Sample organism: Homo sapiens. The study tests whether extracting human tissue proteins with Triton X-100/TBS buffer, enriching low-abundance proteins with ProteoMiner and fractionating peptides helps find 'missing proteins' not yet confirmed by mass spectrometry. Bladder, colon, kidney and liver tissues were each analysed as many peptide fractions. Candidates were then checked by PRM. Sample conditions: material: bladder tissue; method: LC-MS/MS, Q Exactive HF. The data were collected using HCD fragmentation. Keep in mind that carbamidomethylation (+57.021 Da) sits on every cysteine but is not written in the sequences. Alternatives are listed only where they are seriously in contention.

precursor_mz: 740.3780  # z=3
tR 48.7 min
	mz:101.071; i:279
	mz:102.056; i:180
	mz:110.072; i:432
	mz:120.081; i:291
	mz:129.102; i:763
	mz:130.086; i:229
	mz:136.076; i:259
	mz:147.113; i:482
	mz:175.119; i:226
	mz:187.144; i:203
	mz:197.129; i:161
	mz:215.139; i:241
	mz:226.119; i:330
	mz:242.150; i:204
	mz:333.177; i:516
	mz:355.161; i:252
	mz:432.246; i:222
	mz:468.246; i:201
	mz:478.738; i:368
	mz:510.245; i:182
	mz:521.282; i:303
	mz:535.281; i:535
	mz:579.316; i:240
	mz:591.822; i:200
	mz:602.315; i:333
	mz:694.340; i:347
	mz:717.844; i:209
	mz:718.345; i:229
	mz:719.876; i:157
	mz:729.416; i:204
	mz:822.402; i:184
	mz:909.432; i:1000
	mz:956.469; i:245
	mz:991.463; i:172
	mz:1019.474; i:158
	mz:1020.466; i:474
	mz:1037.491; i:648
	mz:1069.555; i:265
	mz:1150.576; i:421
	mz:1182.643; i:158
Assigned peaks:
ion	m/z
imm Q	101.071
imm E	102.056
imm F	120.081
y1-H2O	129.102
y1-NH3	130.086
y1	147.113
PQ internal	226.119
LQ internal	242.150
y3	333.177
EPQ internal	355.161
y4	432.246
PQEL internal	468.246
b8^2	478.738
y9-H2O^2	510.245
b9^2	535.281
y5	579.316
b10^2	591.822
b5	602.315
y6	694.340
y7	822.402
y8	909.432
b8	956.469
y9-H2O	1019.474
y9-NH3	1020.466
y9	1037.491
b9	1069.555
y10	1150.576
b10	1182.643
Peptide call: SKKEEPQELLQSQDFVGEK
Est. probability: 0.99
Calculated mass: 2218.1117 Da
Mass error: +0.2 ppm
Share of listed intensity explained: 78%
Bonds covered: 11 of 18
Taxon: Homo sapiens
Neutral mass: 2218.112 Da
Order not fixed by the main ion series: S1-E5, P6-E8, G17-E18